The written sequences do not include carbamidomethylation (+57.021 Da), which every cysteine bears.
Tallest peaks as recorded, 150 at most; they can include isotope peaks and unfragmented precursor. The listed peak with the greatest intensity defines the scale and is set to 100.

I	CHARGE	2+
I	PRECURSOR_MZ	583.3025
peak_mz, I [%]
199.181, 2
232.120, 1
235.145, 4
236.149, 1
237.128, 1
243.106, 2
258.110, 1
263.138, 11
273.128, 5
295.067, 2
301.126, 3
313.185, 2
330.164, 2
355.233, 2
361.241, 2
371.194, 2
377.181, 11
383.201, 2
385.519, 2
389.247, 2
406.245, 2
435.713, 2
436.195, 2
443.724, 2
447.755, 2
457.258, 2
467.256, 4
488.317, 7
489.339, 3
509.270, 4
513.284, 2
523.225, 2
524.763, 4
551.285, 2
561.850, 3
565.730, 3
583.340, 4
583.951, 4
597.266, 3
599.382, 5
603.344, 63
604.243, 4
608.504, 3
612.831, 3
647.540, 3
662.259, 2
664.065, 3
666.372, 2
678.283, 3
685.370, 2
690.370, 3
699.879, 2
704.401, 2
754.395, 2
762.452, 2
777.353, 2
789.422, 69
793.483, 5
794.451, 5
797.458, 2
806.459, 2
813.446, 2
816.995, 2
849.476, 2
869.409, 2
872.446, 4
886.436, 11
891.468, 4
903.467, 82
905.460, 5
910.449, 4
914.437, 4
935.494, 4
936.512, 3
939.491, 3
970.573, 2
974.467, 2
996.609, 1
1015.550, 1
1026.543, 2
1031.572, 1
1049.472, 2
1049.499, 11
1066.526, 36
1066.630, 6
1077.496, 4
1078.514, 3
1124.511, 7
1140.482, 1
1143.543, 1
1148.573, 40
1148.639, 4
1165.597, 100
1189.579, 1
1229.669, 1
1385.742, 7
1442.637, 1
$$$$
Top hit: VYNWDVK[+86.0368]R
Reliability: 90%
Other possibilities: -
Modified residues: hydroxyisobutyrylation on K7; Formula: C54H80N14O15; Matched intensity: 63%; Protein match: Prefoldin subunit 3 (Vbp1, P61759); Species: Mus musculus; Neutral mass: 1164.590 Da
Annotated peaks:
235.15 a2+
236.15 a2+ isotope
263.14 b2+
301.13 internal-NW
377.18 b3+
389.25 y2+
443.72 y6-NH3++
488.32 y3+
524.76 y7-H2O++
603.34 y4+
678.28 b5+
777.35 b6+
789.42 y5+
886.44 y6-NH3+
903.47 y6+
1049.50 y7-NH3+
1066.53 y7+
1165.60 parent+

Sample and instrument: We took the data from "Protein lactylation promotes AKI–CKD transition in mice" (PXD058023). The sample was taken from Mus musculus. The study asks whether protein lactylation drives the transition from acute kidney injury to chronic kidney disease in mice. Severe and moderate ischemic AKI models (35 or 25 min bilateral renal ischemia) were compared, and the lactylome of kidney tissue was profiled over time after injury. Conditions of this sample: material: kidney. Digestion enzyme: trypsin. Mass spectrometer used: timsTOF Pro. Where isotope peaks gave a fragment's charge, it was converted to its singly charged m/z.